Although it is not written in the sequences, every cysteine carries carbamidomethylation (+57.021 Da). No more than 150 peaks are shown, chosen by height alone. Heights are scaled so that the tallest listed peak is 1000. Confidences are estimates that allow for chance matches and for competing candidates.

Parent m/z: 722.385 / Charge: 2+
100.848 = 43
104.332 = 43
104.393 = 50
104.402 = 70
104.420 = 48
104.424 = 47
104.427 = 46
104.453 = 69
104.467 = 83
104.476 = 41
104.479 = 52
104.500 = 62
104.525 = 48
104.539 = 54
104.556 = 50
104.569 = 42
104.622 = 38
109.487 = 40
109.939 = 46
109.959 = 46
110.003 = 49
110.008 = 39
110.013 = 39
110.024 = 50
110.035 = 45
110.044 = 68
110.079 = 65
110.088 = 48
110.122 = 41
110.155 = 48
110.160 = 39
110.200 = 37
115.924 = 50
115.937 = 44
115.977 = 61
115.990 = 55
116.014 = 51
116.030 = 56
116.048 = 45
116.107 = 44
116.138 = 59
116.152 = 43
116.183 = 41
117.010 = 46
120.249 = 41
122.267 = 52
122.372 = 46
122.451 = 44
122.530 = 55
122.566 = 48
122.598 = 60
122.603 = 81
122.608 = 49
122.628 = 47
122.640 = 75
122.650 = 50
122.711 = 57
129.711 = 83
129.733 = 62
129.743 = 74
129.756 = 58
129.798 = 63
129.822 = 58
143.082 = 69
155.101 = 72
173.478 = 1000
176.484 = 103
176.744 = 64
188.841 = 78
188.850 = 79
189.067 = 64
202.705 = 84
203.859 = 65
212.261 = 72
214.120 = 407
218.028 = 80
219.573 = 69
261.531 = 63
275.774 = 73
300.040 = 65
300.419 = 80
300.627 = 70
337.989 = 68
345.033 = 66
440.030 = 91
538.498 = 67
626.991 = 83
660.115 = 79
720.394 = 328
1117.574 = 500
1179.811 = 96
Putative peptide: AAALPYHPFDLTK, probability 85%
Formula: C69H102N16O18
Monoisotopic mass: 1442.7558 Da
Share of listed intensity explained: 18%
Cleavages seen: 4 of 12
Source protein: Catalase (katA, Q72WJ8)
Protein positions: 268-280
Observed mass: 1442.755 Da
Peak assignments:
b2: 143.082
b3: 214.120
y6: 720.394
y9: 1117.574

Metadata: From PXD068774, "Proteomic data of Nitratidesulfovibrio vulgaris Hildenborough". Origin (species): Nitratidesulfovibrio vulgaris str. Hildenborough. Conditions of this sample: strain: Hildenborough DSM 644; material: whole cell pellet; treatment: no sulfamethoxazole; dose: 0 µM; medium: hydrogen, acetate, sulfate; time: day 31, late stationary phase; extract: tryptic digest of crude extract. Enzyme: trypsin. MS2 spectra: HCD, acquired on Orbitrap Fusion.